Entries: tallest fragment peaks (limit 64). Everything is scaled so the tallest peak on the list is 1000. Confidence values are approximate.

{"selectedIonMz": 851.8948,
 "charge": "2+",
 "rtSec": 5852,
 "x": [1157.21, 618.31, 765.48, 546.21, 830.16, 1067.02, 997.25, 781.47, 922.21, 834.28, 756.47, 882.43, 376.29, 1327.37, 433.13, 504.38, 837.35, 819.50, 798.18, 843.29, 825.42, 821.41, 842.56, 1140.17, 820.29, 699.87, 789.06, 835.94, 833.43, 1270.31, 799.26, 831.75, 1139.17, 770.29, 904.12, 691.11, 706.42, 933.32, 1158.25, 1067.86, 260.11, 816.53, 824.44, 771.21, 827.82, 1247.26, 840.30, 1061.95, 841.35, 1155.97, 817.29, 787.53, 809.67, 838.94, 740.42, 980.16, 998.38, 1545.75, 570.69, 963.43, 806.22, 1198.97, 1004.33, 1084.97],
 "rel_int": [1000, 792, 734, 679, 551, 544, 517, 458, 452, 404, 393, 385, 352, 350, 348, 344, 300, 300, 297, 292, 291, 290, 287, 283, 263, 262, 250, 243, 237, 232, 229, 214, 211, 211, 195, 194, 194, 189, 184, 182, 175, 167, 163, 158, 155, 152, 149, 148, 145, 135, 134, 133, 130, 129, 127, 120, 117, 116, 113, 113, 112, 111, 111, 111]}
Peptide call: (ac)-MMQIC(cam)DTYNQK(tmt)
Reliability: 99%
Precursor mass error: +1.4 ppm
Bonds covered: 10 of 10
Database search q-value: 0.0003
Neutral mass: 1701.775 Da
Fragment ions: 376.29 -> y1 | 433.13 -> b3 | 504.38 -> y2 | 546.21 -> b4 | 618.31 -> y3 | 699.87 -> y9++ | 706.42 -> b5 | 765.48 -> y10++ | 781.47 -> y4 | 821.41 -> b6 | 882.43 -> y5 | 922.21 -> b7 | 997.25 -> y6 | 998.38 -> y6 isotope | 1157.21 -> y7 | 1158.25 -> y7 isotope | 1327.37 -> b10

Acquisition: The origin of the sample is Homo sapiens. The sample: run type: fraction series; material: hiPSC-derived pancreatic endocrine cells and adult pancreatic islets (mixed in TMT pool); extract: basic pH reversed-phase peptide fraction. The proteins underwent trypsin digestion. Recorded with CID fragmentation (instrument: Orbitrap Fusion). MS2 resolution: low (0.5 m/z tolerance).